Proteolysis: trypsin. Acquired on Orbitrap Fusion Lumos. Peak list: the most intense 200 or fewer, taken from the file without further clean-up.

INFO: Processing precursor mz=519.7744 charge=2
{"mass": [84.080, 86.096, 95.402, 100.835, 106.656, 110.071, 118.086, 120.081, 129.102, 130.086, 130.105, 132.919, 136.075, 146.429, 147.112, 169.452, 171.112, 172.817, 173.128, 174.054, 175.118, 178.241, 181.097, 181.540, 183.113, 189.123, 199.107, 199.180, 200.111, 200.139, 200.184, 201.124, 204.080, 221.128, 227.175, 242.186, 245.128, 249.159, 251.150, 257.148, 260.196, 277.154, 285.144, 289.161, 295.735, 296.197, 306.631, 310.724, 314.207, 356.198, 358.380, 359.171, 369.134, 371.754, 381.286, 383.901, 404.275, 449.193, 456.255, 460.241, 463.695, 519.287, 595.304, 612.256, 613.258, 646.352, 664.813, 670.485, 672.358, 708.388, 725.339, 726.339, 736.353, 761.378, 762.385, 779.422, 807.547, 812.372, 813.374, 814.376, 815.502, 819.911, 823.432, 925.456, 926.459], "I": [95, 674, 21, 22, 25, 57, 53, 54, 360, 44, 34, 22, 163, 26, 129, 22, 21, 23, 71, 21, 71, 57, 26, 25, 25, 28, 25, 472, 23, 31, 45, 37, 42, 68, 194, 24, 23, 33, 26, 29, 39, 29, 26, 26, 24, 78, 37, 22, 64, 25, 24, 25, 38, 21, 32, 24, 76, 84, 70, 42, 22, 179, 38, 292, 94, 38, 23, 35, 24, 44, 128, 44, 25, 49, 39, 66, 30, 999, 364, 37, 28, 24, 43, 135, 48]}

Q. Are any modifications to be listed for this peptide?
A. Yes, the peptide has carbamidomethylation on C6.

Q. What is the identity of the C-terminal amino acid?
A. R, that is, arginine.

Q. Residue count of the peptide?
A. Its length is 9 residues.

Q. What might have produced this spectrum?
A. ILSIYC[Carbamidomethyl]GGR (99%)

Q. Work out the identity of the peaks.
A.
175.118 y1
289.161 y3
449.193 y4
612.256 y5
306.631 y5^2+
725.339 y6
812.372 y7
925.456 y8
227.175 b2
314.207 b3
296.197 b3-18
199.180 a2
173.128 internal-LS-28
183.113 internal-LS-18
201.124 internal-LS
249.159 internal-IY-28
277.154 internal-IY
86.096 Imm-L/I
136.075 Imm-Y
200.184 a2 isotope
613.258 y5 isotope
726.339 y6 isotope
813.374 y7 isotope
814.376 y7 2nd isotope
926.459 y8 isotope
Probable co-eluting peptide: C[Carbamidomethyl]AHILLALK, 2+, precursor 519.81. Ions: y1 147.112, y2 260.196, b3 369.134, b5 595.304, y6 670.485, b6 708.388, b7 779.422, y7 807.547